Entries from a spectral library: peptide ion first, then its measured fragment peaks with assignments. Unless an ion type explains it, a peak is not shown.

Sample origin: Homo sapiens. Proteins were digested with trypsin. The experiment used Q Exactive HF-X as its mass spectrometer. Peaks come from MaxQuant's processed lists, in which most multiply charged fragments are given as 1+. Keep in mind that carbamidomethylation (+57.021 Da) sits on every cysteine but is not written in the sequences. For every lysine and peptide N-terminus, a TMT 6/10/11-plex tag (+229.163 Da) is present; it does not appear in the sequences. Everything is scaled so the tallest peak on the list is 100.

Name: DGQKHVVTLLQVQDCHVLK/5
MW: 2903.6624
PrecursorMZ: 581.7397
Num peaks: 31
101.071 5 immonium Q
110.072 36 immonium H
187.145 4 internal TL-CO
215.140 4 internal TL
230.171 17 cleaved tag
242.151 5 internal LQ
298.098 4 internal CH
376.277 21 y1
489.361 30 y2
588.430 15 y3
725.490 9 y4
859.543 11 a4
885.523 8 y5
887.538 48 b4
996.602 51 a5
1000.549 6 y6
1024.597 100 b5
1095.671 15 a6
1111.582 6 y7-NH3
1123.666 32 b6
1128.606 5 y7
1194.739 4 a7
1222.734 19 b7
1227.675 8 y8
1305.772 48 b8-H2O
1323.783 15 b8
1338.710 8 y9-NH3
1418.856 5 b9-H2O
1436.867 8 b9
1468.820 4 y10
1549.951 3 b10
Certainty: 99%

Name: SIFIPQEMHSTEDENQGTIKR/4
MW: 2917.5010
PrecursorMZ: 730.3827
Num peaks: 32
102.055 6 immonium E
104.053 6 immonium M
110.071 68 immonium H
120.081 12 immonium F
175.119 16 y1
198.124 6 internal PQ-CO
225.099 9 internal HS
226.119 30 internal PQ
230.171 46 cleaved tag
269.108 11 internal MH
317.203 12 b1
355.162 33 internal PQE
402.292 6 a2
430.287 33 b2
549.361 10 a3
577.356 95 b3
662.446 12 a4
690.441 100 b4
803.531 7 y5
915.554 7 b6
1044.594 11 b7
1045.635 11 y7
1174.677 27 y8
1289.705 12 y9
1418.748 10 y10
1519.795 29 y11
1588.811 9 y12-H2O
1606.828 66 y12
1725.873 15 y13-H2O
1743.888 31 y13
1874.927 8 y14
2229.080 12 y17
Certainty: 99%

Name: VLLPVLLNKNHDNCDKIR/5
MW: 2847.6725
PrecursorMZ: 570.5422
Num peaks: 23
110.071 21 immonium H
169.134 15 internal PV-CO
175.119 18 y1
197.129 10 internal PV
230.171 47 cleaved tag
301.244 10 a1
329.239 40 b1
442.324 82 b2
555.408 100 b3
645.462 24 y3
652.461 9 b4
751.530 20 b5
1034.563 38 y6
1149.590 12 y7
1286.650 11 y8
1328.788 33 b17-H2O++
1871.993 28 y11
1968.052 9 y12-NH3
1985.079 43 y12
2081.139 13 y13-NH3
2098.164 50 y13
2197.229 18 y14
2294.287 17 y15
Certainty: 99%

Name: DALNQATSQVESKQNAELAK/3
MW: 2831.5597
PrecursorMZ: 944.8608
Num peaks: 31
230.171 37 cleaved tag
345.198 19 b1
376.276 16 y1
388.240 7 a2
416.235 16 b2
447.314 12 y2
501.324 4 a3
529.319 12 b3
560.398 10 y3
643.363 11 b4
689.441 5 y4
760.478 6 y5
771.421 13 b5
842.458 10 b6
874.522 6 y6
1002.581 4 y7
1158.599 4 b9
1359.838 4 y8
1446.871 13 y9
1575.914 7 y10
1674.985 5 y11
1831.001 4 b13
1959.060 4 b14
1991.122 5 y14
2062.161 6 y15
2073.103 5 b15
2273.182 6 b17
2304.260 5 y17
2386.266 3 b18
2457.306 3 b19
2832.576 100 parent
Certainty: 99%